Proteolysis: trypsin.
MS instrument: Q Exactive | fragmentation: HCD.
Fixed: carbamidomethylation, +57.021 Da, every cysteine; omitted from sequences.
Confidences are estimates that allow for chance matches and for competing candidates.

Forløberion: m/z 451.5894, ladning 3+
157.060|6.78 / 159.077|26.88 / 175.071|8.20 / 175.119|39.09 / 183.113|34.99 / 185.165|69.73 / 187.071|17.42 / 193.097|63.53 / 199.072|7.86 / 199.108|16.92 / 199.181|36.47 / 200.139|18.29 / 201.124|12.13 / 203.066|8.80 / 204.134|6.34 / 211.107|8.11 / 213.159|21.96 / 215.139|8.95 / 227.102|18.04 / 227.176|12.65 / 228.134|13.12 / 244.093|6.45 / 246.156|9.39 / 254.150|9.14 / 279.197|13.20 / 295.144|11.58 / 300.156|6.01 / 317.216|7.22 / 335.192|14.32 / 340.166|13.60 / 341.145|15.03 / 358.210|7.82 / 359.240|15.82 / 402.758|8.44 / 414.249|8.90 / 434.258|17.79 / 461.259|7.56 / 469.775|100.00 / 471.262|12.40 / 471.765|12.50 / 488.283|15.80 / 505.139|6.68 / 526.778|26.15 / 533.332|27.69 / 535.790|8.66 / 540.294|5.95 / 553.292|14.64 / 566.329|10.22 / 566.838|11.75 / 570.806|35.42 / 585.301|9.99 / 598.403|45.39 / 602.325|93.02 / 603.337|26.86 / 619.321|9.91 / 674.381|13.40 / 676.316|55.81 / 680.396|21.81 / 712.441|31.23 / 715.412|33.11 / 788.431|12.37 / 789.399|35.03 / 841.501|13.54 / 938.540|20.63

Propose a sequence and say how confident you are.
VLSDPENPVKVR (confident, 99%)

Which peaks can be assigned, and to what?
{"y1": 175.12, "a2": 185.17, "b2": 213.16, "internal PEN": 341.15, "y8-NH3++": 461.26, "y8++": 469.78, "b10++": 540.29, "y10++": 570.81, "y5": 598.40, "y6": 712.44, "y7": 841.50, "y8": 938.54}

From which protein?
Uncharacterized protein aq_820 (aq_820, O67001), residues 90 to 101.